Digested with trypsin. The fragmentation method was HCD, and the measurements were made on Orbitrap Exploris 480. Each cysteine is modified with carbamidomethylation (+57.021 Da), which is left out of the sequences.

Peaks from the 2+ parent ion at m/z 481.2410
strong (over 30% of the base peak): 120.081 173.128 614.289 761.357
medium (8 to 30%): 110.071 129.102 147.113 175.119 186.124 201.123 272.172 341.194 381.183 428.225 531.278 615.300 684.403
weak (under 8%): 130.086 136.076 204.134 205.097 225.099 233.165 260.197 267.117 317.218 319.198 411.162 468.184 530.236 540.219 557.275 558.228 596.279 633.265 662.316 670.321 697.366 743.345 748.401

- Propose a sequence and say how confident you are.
  SLFGESHGK, probability 0.99

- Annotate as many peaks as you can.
  147.113 is y1 | 204.134 is y2 | 341.194 is y3 | 428.225 is y4 | 614.289 is y6 | 761.357 is y7 | 381.183 is y7 2+ | 201.123 is b2 | 129.102 is y1-H2O | 130.086 is y1-NH3 | 186.124 is y2-H2O | 596.279 is y6-H2O | 743.345 is y7-H2O | 173.128 is a2 | 205.097 is internal FG | 225.099 is internal SH | 411.162 is internal GESH | 110.071 is Imm-H | 120.081 is Imm-F

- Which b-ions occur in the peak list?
  b2.

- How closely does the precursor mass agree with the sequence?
  The calculated value is m/z 481.2405, and the resulting error is +1.0 ppm.

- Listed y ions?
  y1, y2, y3, y4, y6 and y7.

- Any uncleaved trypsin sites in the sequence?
  Zero missed sites.